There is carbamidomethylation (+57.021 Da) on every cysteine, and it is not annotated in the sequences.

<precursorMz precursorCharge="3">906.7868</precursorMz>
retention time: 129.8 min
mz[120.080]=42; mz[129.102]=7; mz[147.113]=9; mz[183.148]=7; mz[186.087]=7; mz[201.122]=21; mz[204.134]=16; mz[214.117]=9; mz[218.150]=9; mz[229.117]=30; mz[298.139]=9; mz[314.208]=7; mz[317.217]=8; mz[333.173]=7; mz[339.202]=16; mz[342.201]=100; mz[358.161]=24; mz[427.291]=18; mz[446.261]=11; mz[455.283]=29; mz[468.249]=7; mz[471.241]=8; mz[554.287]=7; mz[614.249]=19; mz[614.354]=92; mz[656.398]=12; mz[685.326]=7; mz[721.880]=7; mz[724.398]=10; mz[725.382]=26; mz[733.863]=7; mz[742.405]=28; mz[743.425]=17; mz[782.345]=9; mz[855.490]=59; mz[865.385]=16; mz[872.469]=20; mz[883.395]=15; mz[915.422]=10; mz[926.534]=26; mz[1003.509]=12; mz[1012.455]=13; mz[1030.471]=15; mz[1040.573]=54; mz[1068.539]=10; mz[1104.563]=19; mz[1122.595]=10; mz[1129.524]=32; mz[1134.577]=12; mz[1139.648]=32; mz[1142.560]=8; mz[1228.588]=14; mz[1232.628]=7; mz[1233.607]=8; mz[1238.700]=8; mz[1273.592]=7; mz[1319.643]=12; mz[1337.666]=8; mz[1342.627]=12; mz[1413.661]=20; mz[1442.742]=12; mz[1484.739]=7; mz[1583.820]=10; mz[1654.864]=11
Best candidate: DLELTMETIETPLQTMESPILEGK
Estimated confidence: 0.99
Precursor error: -0.2 ppm
Intensity explained: 25%
Precursor neutral mass: 2717.339 Da
Order taken from the database: D1-L2, T5-T11, P12-L13, P19-I20
Peak assignments: 229.12 [b2]; 358.16 [b3]; 201.12 [a2]; 872.47 [y8]; 1104.56 [y10]; 743.43 [y7]; 339.20 [internal PLQ]; 204.13 [y2]; 1442.74 [y13]; 1003.51 [y9]; 656.40 [y6]; 446.26 [y4]; 915.42 [b8-H2O]; 147.11 [y1]; 471.24 [b4]; 554.29 [b5-H2O]; 129.10 [y1-H2O]; 721.88 [y13²⁺]; 1232.63 [y11]; 685.33 [b6-H2O]; 333.17 [y3]

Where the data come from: Digestion enzyme: trypsin. The instrument in this experiment was Orbitrap Exploris 480; ions were fragmented by HCD.